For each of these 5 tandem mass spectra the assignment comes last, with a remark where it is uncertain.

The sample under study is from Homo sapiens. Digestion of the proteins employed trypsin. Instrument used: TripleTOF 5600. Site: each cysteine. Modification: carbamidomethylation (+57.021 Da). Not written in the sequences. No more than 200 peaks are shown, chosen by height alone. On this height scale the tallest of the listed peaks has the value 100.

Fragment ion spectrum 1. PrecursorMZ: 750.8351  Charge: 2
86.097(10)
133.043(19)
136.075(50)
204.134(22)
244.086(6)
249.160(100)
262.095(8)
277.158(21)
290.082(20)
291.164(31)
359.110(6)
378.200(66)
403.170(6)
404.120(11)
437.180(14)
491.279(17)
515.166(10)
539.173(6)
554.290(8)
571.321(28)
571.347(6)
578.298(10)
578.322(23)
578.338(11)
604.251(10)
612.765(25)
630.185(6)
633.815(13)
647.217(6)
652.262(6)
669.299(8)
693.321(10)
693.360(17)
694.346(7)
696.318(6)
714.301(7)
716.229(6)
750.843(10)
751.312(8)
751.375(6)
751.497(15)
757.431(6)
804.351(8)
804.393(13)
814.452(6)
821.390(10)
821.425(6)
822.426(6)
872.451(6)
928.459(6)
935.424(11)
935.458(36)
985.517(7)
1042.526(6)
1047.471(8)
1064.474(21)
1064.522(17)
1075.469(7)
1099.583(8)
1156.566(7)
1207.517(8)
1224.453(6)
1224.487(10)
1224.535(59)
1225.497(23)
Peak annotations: nothing assigned
Top candidate: unknown

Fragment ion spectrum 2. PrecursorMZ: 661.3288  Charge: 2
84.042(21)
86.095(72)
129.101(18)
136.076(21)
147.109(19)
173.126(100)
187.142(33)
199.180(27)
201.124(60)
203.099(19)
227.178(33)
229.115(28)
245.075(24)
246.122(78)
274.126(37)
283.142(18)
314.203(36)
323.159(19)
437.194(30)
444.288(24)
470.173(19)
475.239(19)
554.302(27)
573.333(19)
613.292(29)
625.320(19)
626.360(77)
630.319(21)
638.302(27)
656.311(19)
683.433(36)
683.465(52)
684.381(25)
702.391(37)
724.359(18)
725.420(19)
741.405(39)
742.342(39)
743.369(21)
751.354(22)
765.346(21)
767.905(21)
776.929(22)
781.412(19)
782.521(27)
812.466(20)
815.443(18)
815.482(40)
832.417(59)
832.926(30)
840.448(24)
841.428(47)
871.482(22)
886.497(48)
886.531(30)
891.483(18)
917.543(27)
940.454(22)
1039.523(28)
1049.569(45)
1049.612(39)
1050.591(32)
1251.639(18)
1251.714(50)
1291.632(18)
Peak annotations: nothing assigned
Top candidate: unassigned

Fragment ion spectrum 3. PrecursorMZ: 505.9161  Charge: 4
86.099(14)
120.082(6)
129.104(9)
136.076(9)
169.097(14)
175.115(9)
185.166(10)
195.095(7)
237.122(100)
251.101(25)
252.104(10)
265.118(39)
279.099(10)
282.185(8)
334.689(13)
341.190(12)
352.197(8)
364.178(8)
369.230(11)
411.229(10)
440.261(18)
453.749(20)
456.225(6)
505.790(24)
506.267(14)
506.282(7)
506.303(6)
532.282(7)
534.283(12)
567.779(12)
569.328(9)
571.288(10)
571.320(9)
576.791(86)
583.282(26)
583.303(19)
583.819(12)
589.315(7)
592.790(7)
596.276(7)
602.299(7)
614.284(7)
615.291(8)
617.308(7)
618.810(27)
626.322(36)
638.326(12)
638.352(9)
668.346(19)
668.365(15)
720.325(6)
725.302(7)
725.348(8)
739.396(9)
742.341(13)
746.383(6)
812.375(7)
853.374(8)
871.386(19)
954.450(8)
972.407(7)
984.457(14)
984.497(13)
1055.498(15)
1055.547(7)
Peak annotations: nothing assigned
Top candidate: no confident match

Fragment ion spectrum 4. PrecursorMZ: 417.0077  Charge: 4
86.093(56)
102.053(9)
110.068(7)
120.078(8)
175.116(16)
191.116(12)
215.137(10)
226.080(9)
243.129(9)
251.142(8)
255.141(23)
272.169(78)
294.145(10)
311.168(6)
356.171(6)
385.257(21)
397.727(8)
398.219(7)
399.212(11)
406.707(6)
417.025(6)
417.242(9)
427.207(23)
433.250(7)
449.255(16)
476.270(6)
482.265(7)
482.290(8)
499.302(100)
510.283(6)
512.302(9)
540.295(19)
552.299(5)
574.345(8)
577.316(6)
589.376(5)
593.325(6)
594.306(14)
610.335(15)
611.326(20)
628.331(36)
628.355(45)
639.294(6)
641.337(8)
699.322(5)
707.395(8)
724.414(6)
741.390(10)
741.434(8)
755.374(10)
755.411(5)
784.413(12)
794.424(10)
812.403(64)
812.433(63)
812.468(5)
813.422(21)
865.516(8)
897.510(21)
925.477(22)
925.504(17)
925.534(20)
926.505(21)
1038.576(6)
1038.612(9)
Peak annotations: nothing assigned
Top candidate: unassigned

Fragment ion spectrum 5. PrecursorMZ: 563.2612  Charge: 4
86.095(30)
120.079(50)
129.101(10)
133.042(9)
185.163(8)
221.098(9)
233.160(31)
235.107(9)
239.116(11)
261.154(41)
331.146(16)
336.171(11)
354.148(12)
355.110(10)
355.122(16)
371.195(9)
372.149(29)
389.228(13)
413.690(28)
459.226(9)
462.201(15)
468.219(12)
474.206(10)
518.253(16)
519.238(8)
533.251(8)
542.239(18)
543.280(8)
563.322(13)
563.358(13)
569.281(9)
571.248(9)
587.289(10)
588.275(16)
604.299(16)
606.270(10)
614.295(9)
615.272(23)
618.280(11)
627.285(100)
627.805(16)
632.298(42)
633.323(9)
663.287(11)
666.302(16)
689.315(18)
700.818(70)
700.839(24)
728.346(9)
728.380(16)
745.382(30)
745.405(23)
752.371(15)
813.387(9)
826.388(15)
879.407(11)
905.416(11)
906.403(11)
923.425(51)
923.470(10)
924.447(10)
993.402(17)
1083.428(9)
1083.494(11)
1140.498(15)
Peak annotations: nothing assigned
Top candidate: unassigned